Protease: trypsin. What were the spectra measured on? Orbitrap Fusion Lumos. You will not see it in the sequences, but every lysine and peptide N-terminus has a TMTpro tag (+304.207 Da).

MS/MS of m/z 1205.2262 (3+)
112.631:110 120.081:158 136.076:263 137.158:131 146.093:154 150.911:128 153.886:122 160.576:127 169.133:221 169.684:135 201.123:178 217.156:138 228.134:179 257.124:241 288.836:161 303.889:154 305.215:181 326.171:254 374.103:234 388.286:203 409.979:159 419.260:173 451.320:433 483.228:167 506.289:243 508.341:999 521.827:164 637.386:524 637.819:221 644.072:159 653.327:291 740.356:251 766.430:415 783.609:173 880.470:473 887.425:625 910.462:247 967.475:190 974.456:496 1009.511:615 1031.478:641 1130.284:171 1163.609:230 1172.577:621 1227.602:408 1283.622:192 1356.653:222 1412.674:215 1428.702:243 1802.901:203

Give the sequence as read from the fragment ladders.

Converting the precursor at m/z 1205.2262 (3+) to neutral mass gives 3612.657 Da.

y ladder as read from the C-terminus, with water plus a proton (19.018) as the base:
y1 451.320: +432.302 = K(+304.21)
y2 508.341: +57.021 = G
y3 637.386: +129.045 = E
y4 766.430: +129.044 = E
y5 880.470: +114.040 = N
y6 1009.511: +129.041 = E
y7 1172.577: +163.066 = Y
y9 1428.702: +256.125 = tentatively Q + Q
End of the y ladder to MH+: 2184.96 = a gap, left open

We read the b series from the N-terminus, starting from a proton (1.007):
b1 419.260: +418.253 = N with the terminal +304.21
b2 506.289: +87.029 = S
b3 653.327: +147.038 = M(+15.99)
b4 740.356: +87.029 = S
b5 887.425: +147.069 = F
b6 974.456: +87.031 = S
b7 1031.478: +57.022 = G
b9 1227.602: +196.124 = tentatively P + V, order unknown
b10 1356.653: +129.051 = E

Between the cleavages of b 1356.653 and y 1428.702, by the precursor mass: 829.32 = a gap, left open

Combined: NSM(ox)SFSG[196.124]E[829.32][256.125]YENEEGK. These steps give only the mass of each gap.

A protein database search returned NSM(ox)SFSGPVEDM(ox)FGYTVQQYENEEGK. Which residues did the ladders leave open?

The gap of 196.124 is PV, calculated 196.121.
The gap of 829.32 is DM(ox)FGYTV, calculated 829.332.
The gap of 256.125 is QQ, calculated 256.117.
Whole peptide: calculated 3612.652 Da, measured 3612.657.

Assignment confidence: 99%
Peak assignments:
451.320  y1
508.341  y2
637.386  y3
766.430  y4
880.470  y5
1009.511  y6
1172.577  y7
1428.702  y9
419.260  b1
506.289  b2
653.327  b3
740.356  b4
887.425  b5
974.456  b6
1031.478  b7
1227.602  b9
1356.653  b10
1283.622  y8-NH3
910.462  b6-CH4SO
967.475  b7-CH4SO
1163.609  b9-CH4SO
201.123  int. TV
228.134  int. VQ
257.124  int. QQ
326.171  int. PVE
120.081  imm. F
136.076  imm. Y
305.215  whole tag